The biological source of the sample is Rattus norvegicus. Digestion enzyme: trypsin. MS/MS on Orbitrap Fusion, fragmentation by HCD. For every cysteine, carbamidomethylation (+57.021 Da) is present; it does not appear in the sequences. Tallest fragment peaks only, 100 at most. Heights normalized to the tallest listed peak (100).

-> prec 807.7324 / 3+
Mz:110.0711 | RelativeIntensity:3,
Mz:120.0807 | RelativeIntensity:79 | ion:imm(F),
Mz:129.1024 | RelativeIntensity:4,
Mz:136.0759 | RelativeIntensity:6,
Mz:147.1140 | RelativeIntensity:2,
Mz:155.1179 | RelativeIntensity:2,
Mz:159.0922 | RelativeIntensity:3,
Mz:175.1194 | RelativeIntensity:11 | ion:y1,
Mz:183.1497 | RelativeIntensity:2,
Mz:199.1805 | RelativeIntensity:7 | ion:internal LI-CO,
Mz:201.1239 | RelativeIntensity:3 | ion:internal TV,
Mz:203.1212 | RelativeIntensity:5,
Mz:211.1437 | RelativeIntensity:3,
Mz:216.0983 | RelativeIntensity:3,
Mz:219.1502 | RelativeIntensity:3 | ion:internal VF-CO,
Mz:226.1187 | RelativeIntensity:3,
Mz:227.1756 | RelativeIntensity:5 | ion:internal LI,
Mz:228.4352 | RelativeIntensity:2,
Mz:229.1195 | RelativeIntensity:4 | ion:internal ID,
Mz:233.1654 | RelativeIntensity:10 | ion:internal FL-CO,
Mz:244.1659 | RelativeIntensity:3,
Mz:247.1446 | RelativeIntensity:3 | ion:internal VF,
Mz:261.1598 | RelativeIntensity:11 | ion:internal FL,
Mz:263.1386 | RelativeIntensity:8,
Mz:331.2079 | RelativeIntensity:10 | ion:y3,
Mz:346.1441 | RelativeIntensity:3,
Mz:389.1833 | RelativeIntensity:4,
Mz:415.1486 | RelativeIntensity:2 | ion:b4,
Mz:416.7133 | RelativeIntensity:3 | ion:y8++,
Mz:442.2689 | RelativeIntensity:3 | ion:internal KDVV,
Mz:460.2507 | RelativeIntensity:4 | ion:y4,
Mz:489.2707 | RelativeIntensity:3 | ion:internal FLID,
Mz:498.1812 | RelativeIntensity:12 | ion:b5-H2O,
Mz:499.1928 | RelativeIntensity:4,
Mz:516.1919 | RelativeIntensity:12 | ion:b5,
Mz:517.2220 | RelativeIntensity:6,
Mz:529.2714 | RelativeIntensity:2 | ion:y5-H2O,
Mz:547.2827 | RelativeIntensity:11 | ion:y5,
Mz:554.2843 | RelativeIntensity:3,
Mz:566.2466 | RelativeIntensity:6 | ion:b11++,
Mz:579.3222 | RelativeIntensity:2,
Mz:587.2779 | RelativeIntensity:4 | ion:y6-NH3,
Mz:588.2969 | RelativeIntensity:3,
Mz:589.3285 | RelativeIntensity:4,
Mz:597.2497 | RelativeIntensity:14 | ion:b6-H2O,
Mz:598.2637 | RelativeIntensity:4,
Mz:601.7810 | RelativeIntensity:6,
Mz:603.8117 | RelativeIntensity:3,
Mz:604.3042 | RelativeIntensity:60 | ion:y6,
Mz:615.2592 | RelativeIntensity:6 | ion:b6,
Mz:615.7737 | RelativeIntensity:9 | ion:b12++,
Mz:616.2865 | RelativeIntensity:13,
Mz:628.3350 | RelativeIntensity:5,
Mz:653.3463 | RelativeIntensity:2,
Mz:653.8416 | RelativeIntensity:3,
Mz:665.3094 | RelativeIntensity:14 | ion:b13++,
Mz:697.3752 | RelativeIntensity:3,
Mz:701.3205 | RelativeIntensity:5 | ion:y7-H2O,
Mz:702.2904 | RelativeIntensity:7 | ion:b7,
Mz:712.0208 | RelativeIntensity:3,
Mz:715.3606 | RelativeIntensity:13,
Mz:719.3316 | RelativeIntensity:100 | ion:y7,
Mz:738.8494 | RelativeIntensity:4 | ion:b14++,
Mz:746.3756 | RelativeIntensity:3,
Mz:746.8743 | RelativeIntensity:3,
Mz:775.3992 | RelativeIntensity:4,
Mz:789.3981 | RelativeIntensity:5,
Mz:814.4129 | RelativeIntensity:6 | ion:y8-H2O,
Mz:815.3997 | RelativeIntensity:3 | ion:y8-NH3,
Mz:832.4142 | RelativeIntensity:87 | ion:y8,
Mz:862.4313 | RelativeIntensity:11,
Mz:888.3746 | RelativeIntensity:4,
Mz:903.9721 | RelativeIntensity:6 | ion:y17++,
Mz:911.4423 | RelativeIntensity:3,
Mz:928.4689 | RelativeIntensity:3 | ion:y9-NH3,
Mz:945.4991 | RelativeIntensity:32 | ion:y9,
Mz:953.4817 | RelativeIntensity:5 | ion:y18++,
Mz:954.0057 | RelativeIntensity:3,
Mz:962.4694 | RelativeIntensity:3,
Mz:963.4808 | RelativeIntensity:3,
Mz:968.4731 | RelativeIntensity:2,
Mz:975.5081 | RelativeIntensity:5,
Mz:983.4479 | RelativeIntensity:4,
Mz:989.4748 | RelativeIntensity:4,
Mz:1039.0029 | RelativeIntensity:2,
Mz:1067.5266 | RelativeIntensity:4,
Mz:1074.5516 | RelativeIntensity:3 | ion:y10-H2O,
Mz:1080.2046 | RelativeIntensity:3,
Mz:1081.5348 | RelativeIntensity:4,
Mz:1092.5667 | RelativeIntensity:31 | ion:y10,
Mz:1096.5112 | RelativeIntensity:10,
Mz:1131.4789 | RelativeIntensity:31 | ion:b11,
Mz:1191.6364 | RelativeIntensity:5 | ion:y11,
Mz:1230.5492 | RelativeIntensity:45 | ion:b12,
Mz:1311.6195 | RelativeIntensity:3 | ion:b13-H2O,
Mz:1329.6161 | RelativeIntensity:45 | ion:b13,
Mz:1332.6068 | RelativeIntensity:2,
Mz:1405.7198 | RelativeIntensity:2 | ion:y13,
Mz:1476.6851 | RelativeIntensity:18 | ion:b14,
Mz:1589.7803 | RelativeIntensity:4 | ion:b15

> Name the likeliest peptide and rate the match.
[Gln->pyro-Glu]-QTSDTVSGEKDVVFLIDGSEGVR
Estimated confidence: high
Alternative assignments: none

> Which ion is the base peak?
The ion y7 gives the peak at m/z 719.3316; it corresponds to the last 7 residues (DGSEGVR), charge 1+.

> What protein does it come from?
Collagen alpha-3(VI) chain (Col6a3, A0A8I6AHL9), residues 1017 to 1039; the same sequence is also encoded elsewhere (other genes: 1).

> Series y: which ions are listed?
y1, y3, y4, y5, y6, y7, y8, y9, y10, y11, y13, y17 and y18.

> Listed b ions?
b4, b5, b6, b7, b11, b12, b13, b14 and b15.